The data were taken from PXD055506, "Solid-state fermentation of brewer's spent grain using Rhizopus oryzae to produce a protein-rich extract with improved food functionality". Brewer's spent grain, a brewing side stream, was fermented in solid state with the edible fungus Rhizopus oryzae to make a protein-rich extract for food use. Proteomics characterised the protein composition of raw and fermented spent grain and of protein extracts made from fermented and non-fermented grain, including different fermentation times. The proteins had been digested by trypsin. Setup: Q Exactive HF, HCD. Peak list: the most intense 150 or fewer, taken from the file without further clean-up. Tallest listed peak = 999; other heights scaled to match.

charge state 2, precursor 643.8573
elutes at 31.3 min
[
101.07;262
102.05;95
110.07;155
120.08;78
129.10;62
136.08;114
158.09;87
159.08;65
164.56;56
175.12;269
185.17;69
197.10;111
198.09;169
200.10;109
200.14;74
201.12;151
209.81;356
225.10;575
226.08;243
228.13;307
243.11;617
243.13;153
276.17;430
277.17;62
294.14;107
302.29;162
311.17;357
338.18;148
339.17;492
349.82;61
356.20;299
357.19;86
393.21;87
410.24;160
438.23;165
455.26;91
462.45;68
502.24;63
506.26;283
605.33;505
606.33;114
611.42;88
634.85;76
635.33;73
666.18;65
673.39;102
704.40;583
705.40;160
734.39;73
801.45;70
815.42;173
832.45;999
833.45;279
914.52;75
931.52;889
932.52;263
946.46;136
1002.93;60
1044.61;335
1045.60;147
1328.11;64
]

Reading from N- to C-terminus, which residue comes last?
That is arginine (R).

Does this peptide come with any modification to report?
No, none.

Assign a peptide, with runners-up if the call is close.
QNIVQVVTETR
Confidence: 99%
Lower-ranked matches: none in contention

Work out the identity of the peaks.
a1 at 101.07, Imm-E at 102.05, y1-NH3 at 158.09, y1 at 175.12, internal NI-CO at 200.14, internal VT at 201.12, b2-H2O at 225.10, b2-NH3 at 226.08, internal NI at 228.13, b2 at 243.11, y2 at 276.17, y2 M+1 at 277.17, b3-H2O at 338.18, b3-NH3 at 339.17, b3 at 356.20, b4-NH3 at 438.23, b4 at 455.26, y4 at 506.26, y5 at 605.33, y5 M+1 at 606.33, prec-H2O 2+ at 634.85, y6 at 704.40, y6 M+1 at 705.40, y7-NH3 at 815.42, y7 at 832.45, y8 at 931.52, y8 M+1 at 932.52, y9 at 1044.61, y9 M+1 at 1045.60

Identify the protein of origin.
Ricin B lectin domain-containing protein (G6F51_003906, A0A9P7CDP2, Rhizopus oryzae), residues 5311 to 5321; the same sequence is also encoded elsewhere (other genes: 1).

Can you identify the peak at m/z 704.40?
m/z 704.40 is labelled y6, which refers to the last 6 residues (VVTETR), charge 1+.

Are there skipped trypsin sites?
Count: 0.